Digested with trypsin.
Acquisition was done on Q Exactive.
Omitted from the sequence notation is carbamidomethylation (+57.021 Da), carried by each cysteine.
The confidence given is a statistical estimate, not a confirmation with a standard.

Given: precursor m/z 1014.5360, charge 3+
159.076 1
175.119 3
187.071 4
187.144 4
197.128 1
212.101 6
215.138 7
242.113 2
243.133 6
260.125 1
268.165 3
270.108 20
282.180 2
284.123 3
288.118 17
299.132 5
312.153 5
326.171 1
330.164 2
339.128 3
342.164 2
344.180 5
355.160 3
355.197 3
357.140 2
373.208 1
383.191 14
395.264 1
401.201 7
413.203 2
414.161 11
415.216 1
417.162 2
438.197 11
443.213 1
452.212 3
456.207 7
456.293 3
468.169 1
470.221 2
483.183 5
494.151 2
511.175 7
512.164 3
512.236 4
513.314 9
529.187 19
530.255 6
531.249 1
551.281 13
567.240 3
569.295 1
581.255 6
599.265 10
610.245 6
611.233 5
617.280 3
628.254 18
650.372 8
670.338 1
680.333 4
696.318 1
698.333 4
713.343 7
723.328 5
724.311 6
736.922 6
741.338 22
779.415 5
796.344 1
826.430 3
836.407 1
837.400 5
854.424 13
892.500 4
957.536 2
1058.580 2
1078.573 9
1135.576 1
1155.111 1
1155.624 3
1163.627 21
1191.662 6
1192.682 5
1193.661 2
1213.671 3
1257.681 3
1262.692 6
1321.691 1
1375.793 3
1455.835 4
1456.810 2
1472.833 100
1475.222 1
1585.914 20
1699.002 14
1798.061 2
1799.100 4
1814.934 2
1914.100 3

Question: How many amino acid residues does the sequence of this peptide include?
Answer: Residue count: 28.

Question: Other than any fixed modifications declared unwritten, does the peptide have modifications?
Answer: No reportable modification.

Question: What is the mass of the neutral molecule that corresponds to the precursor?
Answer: Applying (m/z − 1.00728) × 3 yields 3040.586 Da.

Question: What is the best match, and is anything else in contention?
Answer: DATLESVPNSDDVIIPLALWLEHGPALR, near certain

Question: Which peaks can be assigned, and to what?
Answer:
y13	1472.833
y21^2	1163.627
y14	1585.914
b3-H2O	270.108
PNSDD internal	529.187
PNSDDV internal	628.254
b3	288.118
b4-H2O	383.191
y15	1699.002
PNSD internal	414.161
b6-H2O	599.265
y9	1078.573
y5	513.314
y6	650.372
b4	401.201
TL internal	215.138
PN internal	212.101
y11	1262.692
y10	1191.662
y13^2	736.922
LE internal	243.133
TLE internal	344.180
LES-H2O internal	312.153
y7	779.415
PNS internal	299.132
b2	187.071
TL-CO internal	187.144
b7-H2O	698.333
b5-H2O	512.236
y8	892.500
b6	617.280
y4	456.293
y12	1375.793
y1	175.119
SDDV internal	417.162
ESVP internal	413.203
y16	1798.061
PLA internal	282.180
LES internal	330.164
DDVI internal	443.213
a4	373.208
IPLA internal	395.264
a2	159.076
ATLE internal	415.216
a3	260.125
TLE-H2O internal	326.171
y21-NH3^2	1155.111
VP internal	197.128

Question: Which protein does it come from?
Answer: DUF934 domain-containing protein (PA1837, Q9I2Q8), residues 21 to 48.

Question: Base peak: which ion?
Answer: m/z 1472.833 is labelled y13, which refers to the last 13 residues (PLALWLEHGPALR), charge 1+.

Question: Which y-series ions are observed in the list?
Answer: y1, y4, y5, y6, y7, y8, y9, y10, y11, y12, y13, y14, y15, y16 and y21.

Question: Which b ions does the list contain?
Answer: b2, b3, b4 and b6.